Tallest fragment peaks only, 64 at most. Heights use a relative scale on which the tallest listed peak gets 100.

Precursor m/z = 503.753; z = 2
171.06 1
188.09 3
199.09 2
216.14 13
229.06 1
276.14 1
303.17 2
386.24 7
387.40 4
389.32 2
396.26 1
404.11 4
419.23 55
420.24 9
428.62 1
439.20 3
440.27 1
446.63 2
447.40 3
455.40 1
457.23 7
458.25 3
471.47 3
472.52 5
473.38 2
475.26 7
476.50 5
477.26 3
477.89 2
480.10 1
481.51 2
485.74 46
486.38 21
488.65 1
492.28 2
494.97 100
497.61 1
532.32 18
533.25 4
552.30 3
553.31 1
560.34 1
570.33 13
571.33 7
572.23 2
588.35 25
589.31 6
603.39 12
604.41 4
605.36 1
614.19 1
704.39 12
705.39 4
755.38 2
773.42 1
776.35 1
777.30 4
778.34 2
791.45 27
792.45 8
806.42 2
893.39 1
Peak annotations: p-H2O^2+ at 494.97, y3 at 419.23, y7 at 791.45, b6 at 588.35, y4 at 532.32, b2 at 216.14, b6-H2O at 570.33, y6 at 704.39, y5 at 603.39, y3 13C at 420.24, y7 13C at 792.45, b4-H2O at 386.24, b5-H2O at 457.23, b5 at 475.26, b6 13C at 589.31, y4 13C at 533.25, b4 at 404.11, y6 13C at 705.39, y5 13C at 604.41, a2 at 188.09, b3 at 303.17
Proposed peptide: NTSTAIPM[Oxidation]R [almost certain]
Molecular formula: C40H71N13O15S
Calculated monoisotopic mass: 1005.4913 Da
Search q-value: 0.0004
Neutral mass: 1005.491 Da

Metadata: Experimental condition: run type: standard; material: synthetic tryptic peptide pool. The mass spectrometer used was Orbitrap Fusion ETD, with CID as the fragmentation method. Expect fragment mass errors of up to 0.5 m/z. Material: synthetic peptides.